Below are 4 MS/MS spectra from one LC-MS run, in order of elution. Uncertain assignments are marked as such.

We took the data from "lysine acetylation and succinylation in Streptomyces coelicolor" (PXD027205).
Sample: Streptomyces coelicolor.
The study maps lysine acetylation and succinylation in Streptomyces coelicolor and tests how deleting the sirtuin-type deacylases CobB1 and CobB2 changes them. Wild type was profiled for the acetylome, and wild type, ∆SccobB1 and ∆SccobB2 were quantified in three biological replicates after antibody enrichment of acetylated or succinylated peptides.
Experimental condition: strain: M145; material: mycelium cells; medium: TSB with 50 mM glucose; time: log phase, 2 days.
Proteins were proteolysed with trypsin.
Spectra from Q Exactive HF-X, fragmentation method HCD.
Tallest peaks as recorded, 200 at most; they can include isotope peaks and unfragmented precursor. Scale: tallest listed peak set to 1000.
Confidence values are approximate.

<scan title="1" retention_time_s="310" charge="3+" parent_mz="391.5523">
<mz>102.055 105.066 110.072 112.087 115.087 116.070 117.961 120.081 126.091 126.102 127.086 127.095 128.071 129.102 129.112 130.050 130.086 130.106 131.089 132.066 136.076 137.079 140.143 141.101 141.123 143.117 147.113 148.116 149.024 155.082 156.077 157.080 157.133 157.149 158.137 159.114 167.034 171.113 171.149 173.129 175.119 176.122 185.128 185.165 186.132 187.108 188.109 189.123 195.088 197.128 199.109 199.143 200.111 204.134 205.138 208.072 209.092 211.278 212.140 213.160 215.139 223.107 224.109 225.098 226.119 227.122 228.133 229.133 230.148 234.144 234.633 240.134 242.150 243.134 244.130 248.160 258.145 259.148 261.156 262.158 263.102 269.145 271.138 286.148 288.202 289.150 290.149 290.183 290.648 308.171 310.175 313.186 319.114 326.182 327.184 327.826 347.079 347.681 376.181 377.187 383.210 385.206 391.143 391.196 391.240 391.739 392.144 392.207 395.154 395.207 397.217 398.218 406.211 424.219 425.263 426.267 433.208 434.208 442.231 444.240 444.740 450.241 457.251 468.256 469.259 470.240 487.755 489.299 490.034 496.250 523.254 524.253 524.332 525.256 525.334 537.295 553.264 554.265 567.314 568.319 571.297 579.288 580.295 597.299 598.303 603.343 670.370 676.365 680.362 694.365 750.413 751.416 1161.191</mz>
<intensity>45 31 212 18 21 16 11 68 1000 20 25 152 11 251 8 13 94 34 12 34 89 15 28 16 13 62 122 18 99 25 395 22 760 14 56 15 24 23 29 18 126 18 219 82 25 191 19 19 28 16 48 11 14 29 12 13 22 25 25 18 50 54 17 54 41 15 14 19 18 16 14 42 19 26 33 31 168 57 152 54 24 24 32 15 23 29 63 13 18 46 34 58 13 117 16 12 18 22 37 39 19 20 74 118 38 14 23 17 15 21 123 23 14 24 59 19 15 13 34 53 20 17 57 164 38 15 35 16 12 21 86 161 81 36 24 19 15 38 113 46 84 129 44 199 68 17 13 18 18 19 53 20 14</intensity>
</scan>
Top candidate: VVSHFNK(ac)ATK
ID confidence: 0.90
Calculated mass: 1171.6350 Da
Mass error: +0.1 ppm
Labelled peaks: 147.113: y1; 248.160: y2; 489.299: y4; 603.343: y5; 750.413: y6; 444.240: y7^2; 487.755: y8^2; 537.295: y9^2; 199.143: b2; 129.102: y1-H2O; 130.086: y1-NH3; 230.148: y2-H2O; 116.070: y2-NH3^2; 171.149: a2; 110.072: immonium H; 120.081: immonium F; 126.091: immonium K(ac)-NH3; 143.117: immonium K(ac); 127.095: immonium K(ac)-NH3 iso1; 131.089: y1-NH3 iso1; 148.116: y1 iso1; 444.740: y7^2 iso1; 751.416: y6 iso1

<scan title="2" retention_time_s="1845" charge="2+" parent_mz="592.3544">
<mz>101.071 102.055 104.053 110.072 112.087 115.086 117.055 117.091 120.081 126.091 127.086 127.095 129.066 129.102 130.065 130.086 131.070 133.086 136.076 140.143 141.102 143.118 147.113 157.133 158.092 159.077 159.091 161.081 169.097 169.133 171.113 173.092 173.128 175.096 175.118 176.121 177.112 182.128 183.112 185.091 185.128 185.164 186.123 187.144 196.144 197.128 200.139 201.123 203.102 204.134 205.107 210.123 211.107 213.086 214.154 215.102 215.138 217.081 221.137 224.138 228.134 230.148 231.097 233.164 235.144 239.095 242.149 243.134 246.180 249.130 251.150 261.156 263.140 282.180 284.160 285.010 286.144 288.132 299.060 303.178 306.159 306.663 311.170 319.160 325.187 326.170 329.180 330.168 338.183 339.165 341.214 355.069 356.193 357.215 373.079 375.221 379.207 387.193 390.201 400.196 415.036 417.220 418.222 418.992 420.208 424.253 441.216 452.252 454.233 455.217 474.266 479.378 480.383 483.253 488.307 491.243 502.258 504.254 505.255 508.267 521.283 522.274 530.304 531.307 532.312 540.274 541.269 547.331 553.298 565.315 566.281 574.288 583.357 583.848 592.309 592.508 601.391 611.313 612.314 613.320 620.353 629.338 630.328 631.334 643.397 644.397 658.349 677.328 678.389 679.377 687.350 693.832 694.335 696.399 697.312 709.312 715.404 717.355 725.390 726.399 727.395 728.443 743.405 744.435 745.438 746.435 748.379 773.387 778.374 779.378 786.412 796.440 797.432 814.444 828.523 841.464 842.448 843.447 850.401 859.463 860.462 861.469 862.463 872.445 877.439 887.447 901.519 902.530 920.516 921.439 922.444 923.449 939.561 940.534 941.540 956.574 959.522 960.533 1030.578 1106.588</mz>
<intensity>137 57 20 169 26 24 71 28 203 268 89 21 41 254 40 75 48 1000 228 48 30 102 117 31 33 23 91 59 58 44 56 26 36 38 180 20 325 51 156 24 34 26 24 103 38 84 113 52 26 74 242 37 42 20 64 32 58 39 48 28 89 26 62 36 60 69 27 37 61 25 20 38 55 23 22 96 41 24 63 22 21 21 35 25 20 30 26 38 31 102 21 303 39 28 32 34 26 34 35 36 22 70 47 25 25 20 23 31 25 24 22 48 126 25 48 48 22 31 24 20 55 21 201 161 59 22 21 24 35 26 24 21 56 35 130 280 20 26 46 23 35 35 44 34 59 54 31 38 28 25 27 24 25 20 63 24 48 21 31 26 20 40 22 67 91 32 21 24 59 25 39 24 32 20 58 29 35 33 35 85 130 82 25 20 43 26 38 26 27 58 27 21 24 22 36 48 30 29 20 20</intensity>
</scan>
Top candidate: QVQLNILEVK
ID confidence: 0.80
Could also be: another sequence or form 0.20
Labelled peaks: 147.113: y1; 246.180: y2; 375.221: y3; 488.307: y4; 601.391: y5; 828.523: y7; 956.574: y8; 228.134: b2; 356.193: b3; 696.399: b6; 129.102: y1-H2O; 130.086: y1-NH3; 357.215: y3-H2O; 210.123: b2-H2O; 211.107: b2-NH3; 338.183: b3-H2O; 339.165: b3-NH3; 452.252: b4-NH3; 678.389: b6-H2O; 679.377: b6-NH3; 920.516: b8-H2O; 101.071: a1; 200.139: a2; 102.055: immonium E

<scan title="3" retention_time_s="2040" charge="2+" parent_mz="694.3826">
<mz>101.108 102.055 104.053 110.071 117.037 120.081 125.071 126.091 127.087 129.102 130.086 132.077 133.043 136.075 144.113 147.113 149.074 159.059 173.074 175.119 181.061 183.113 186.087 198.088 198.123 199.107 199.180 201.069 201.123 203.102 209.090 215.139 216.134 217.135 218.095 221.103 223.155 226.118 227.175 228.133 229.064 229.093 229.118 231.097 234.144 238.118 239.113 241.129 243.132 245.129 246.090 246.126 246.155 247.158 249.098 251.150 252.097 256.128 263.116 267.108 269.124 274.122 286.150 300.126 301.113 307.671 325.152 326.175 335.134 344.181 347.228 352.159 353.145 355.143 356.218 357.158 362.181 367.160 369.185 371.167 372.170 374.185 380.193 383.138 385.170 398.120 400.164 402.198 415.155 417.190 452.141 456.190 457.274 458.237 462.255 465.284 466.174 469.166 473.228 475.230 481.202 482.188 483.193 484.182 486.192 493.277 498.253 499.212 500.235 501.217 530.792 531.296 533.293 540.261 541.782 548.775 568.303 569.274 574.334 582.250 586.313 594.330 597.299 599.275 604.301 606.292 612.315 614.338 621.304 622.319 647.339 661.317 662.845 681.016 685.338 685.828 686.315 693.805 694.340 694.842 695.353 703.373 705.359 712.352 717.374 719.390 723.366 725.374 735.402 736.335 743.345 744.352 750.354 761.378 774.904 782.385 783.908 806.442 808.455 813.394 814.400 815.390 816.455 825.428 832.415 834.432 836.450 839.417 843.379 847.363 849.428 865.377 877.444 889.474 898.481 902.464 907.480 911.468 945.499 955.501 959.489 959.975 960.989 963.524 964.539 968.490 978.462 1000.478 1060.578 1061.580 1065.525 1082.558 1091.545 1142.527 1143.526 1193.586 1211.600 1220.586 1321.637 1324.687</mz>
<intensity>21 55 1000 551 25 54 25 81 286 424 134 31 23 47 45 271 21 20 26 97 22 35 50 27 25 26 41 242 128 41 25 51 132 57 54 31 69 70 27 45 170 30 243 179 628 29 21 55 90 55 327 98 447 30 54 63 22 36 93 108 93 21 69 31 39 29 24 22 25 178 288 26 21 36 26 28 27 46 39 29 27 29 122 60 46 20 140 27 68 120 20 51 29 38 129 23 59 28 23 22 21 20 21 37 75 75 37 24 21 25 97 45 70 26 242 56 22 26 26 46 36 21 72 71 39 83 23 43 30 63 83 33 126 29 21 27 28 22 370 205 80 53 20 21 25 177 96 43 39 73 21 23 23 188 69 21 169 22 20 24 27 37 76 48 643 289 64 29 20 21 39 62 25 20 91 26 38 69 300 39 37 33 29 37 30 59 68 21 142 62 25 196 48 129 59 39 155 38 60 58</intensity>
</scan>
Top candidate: VEVPFLEK(ac)TGAR
ID confidence: 0.50
Could also be: another sequence or form 0.50
Labelled peaks: 175.119: y1; 246.155: y2; 574.334: y5; 703.373: y6; 816.455: y7; 963.524: y8; 1060.578: y9; 530.792: y9^2; 229.118: b2; 286.150: y3-NH3; 201.123: a2; 102.055: immonium E; 120.081: immonium F; 126.091: immonium K(ac)-NH3; 247.158: y2 iso1; 531.296: y9^2 iso1; 1061.580: y9 iso1

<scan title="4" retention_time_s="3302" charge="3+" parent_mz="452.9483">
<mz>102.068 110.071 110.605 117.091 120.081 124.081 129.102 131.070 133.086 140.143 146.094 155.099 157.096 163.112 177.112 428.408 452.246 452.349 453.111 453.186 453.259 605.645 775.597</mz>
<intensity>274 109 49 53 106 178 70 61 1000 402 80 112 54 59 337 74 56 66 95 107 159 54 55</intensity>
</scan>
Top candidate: no confident match